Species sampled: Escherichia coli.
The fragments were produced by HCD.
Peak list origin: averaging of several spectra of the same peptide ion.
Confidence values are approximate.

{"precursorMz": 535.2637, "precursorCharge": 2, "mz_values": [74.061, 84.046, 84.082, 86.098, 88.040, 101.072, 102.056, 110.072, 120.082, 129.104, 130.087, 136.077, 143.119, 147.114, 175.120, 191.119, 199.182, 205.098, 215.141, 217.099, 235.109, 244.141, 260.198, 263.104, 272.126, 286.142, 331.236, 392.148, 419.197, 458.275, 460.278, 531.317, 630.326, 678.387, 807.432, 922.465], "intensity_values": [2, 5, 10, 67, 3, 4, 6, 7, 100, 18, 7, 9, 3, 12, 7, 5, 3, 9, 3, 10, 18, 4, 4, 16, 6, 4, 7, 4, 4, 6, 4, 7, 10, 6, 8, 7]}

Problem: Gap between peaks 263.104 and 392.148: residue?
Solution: The gap comes to 129.044. The residue that fits is glutamate (E), residue mass 129.043.

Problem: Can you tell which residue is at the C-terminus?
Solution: Lysine, K.

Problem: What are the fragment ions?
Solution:
y1 +K: 147.114
y2 +I: 260.198
y3 +A: 331.236
y4 +E: 460.278
y5 +A: 531.317
y6 +F: 678.387
y7 +E: 807.432
y8 +D: 922.465
b2 +FD: 263.104
b3 +E: 392.148
y1-H2O: 129.104
y1-NH3: 130.087
a2: 235.109
internal AEA: 272.126
internal FAEA: 419.197
imm E-H2O: 84.046
imm K-NH3: 84.082
imm L/I: 86.098
imm D: 88.040
imm E: 102.056
imm F: 120.082

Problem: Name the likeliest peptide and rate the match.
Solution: FDEFAEAIK
Confidence: 99%
Not ruled out: none

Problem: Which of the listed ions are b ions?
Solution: b2 and b3.

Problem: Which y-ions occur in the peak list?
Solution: y1, y2, y3, y4, y5, y6, y7 and y8.

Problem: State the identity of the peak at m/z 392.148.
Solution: The peak at m/z 392.148 is the ion b3, which here means the first 3 residues (FDE), charge 1+.